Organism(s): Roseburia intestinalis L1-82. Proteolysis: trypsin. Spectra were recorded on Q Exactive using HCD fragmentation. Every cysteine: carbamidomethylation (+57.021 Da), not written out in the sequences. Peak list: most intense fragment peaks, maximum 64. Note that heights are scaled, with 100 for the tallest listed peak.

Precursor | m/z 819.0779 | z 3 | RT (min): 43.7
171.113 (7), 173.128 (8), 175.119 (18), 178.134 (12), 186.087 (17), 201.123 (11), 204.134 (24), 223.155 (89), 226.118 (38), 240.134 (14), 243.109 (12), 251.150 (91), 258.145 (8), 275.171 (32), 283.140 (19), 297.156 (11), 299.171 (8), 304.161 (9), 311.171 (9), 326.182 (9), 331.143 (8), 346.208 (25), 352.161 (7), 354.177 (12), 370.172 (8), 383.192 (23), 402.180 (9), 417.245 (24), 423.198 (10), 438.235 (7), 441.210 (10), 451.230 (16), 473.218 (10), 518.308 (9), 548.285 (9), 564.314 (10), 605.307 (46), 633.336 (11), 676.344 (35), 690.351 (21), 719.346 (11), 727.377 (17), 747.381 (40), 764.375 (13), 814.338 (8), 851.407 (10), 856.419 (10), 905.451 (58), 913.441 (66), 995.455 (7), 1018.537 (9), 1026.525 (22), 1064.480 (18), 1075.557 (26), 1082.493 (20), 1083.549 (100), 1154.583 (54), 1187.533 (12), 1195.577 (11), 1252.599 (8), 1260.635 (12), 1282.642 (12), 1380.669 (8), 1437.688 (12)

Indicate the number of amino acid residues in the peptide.
A total of 27 residues.

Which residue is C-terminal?
Lysine (K)

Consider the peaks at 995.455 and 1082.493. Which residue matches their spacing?
The distance between the peaks is 87.038, which fits the residue mass of serine (S), 87.032.

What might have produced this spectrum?
HIPGIDMSSGSLGQGLSAAAGMAAAGK (almost certain)

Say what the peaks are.
171.113  internal GI
173.128  internal SL-28
186.087  internal GQ
201.123  internal SL
204.134  y(2)
223.155  a(2)
243.109  internal GQG
251.150  b(2)
258.145  y(3)-17
275.171  y(3)
299.171  internal LGQ
331.143  internal AAGM
346.208  y(4)
383.192  internal PGID
417.245  y(5)
518.308  b(5)
548.285  y(6)
605.307  y(7)
633.336  b(6)
676.344  y(8)
719.346  b(15)^2+
747.381  y(9)
764.375  b(7)
851.407  b(8)
905.451  y(11)
995.455  b(10)
1018.537  y(12)
1064.480  b(11)-18
1075.557  y(13)
1082.493  b(11)
1195.577  b(12)
1252.599  b(13)
1260.635  y(15)
1380.669  b(14)
1437.688  b(15)

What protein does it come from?
Transketolase 1 (tktA, C7GFA3), residues 106 to 132.